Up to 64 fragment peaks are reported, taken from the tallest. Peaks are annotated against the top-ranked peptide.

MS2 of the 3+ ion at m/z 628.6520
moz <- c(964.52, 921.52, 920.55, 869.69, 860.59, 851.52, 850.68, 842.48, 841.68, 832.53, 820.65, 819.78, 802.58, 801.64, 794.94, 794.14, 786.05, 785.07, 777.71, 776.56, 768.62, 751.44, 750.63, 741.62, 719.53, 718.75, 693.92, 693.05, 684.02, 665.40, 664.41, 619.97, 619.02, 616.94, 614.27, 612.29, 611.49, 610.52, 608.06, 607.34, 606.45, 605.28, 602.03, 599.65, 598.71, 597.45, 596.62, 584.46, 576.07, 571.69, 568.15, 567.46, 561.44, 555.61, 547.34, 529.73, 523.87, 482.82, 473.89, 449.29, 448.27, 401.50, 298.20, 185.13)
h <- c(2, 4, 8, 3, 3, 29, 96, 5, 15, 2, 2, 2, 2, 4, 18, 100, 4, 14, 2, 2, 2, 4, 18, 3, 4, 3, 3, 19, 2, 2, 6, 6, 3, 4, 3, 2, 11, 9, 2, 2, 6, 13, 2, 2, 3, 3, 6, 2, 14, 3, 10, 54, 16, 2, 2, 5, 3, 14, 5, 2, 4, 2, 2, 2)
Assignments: 448.27 = y4, 664.41 = y6 +TD, 964.52 = y8 +YH, 482.82 = y8^2, 611.49 = y10^2 +KE, 693.05 = y11^2 +Y, 750.63 = y12^2 +D, 794.14 = y13^2 +S, 850.68 = y14^2 +I, 567.46 = y14^3, 605.28 = y15^3 +L, 185.13 = b2 +AL, 298.20 = b3 +I, 920.55 = b8, 785.07 = y13-H2O^2, 841.68 = y14-H2O^2, 561.44 = y14-H2O^3, 449.29 = y4 isotope, 665.40 = y6 isotope, 921.52 = b8 isotope
Sequence: ALISDYKEYHTDTTVK (very strong, 99%)
Chemical formula: C84H130N20O29
Theoretical neutral mass: 1882.9313 Da
Bonds covered: 9 of 15
Protein: DNA topoisomerase 2-beta (TOP2B, Q02880)
Protein's organism: Homo sapiens
Stretches of unproven order: K7-E8, Y9-H10, T11-D12, T13-K16

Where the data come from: Species: Homo sapiens. The study asks how ERK1 and ERK2 regulate TOP2B during immediate early gene transcription. Recombinant deubiquitinated human TOP2B purified from HEK293 cells was phosphorylated in vitro by ERK1 or ERK2 forms, or given kinase storage buffer only, and the TOP2B gel band was analysed to map phosphorylation sites. Enzyme used for proteolysis: trypsin. The fragmentation method was CID. Fragment m/z values are accurate only to about 0.5.